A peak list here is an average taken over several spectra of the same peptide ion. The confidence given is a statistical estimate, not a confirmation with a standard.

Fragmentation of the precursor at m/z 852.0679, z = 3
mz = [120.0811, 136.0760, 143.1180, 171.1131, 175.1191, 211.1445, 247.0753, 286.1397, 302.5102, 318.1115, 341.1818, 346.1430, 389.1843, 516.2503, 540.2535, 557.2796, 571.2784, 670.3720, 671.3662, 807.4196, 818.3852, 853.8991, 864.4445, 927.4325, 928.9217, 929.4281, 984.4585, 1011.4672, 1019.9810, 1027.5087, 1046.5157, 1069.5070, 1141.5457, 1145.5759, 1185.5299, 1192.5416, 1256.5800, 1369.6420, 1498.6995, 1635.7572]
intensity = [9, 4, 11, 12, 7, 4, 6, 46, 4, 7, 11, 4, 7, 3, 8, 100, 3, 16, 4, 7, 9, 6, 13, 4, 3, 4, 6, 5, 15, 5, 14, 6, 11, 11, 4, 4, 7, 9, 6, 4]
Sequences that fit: {"VADMVANFAHEIDNYGHIPNGNR": 0.99}
Modified residues: none | Chemical formula: C110H164N34O35S | Calculated mass: 2553.1819 Da | Matched intensity: 87% | Backbone bonds with an ion: 18 of 22 | Stretches of unproven order: V1-A2, P19-N22
Explained peaks: 175.1191 -> y1 +R | 557.2796 -> y5 | 670.3720 -> y6 +I | 807.4196 -> y7 +H | 864.4445 -> y8 +G | 1027.5087 -> y9 +Y | 1141.5457 -> y10 +N | 571.2784 -> y10++ | 1256.5800 -> y11 +D | 1369.6420 -> y12 +I | 1498.6995 -> y13 +E | 1635.7572 -> y14 +H | 818.3852 -> y14++ | 853.8991 -> y15++ +A | 927.4325 -> y16++ +F | 984.4585 -> y17++ +N | 1019.9810 -> y18++ +A | 1069.5070 -> y19++ +V | 1192.5416 -> y21++ +DM | 171.1131 -> b2 +VA | 286.1397 -> b3 +D | 516.2503 -> b5 +MV | 1185.5299 -> b11 | 540.2535 -> y5-NH3 | 1011.4672 -> y18-NH3++ | 143.1180 -> a2 | 211.1445 -> internal IP | 247.0753 -> internal DM | 318.1115 -> internal ADM | 346.1430 -> internal DMV | 120.0811 -> F immonium | 136.0760 -> Y immonium | 671.3662 -> y6 13C

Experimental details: Sample origin: Escherichia coli. Tandem mass spectra were obtained by HCD.